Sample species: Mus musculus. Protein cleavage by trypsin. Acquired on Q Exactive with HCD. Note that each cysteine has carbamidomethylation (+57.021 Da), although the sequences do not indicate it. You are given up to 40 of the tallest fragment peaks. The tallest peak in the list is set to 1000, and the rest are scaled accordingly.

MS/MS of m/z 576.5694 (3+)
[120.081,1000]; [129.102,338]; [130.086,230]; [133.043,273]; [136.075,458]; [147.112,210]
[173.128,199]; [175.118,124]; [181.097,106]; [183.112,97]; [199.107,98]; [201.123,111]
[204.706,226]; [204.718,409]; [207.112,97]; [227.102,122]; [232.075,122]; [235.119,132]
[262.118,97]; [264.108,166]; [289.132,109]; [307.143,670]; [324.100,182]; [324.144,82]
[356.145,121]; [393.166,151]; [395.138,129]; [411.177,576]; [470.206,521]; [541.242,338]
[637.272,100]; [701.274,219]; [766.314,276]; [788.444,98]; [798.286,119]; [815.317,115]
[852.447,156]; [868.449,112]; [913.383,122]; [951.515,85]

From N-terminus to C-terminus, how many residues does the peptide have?
Its length is 13 residues.

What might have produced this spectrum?
- SWHPEEFNCAYCK - 99%

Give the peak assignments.
| m/z | ion |
|---|---|
| 120.081 | immonium F |
| 129.102 | y1-H2O |
| 130.086 | y1-NH3 |
| 133.043 | immonium C(cam) |
| 136.075 | immonium Y |
| 147.112 | y1 |
| 199.107 | int PE-CO |
| 227.102 | int PE |
| 232.075 | int CA |
| 235.119 | int HP |
| 262.118 | int FN |
| 289.132 | y2-H2O |
| 307.143 | y2 |
| 324.100 | int YC |
| 324.144 | int WH |
| 356.145 | int PEE |
| 393.166 | b3-H2O |
| 395.138 | int CAY |
| 411.177 | b3 |
| 470.206 | y3 |
| 541.242 | y4 |
| 637.272 | b5 |
| 701.274 | y5 |
| 766.314 | b6 |
| 798.286 | y6-NH3 |
| 815.317 | y6 |
| 913.383 | b7 |

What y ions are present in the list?
y1, y2, y3, y4, y5 and y6.

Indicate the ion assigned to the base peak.
Ion immonium F is the peak at m/z 120.081: the immonium ion of phenylalanine.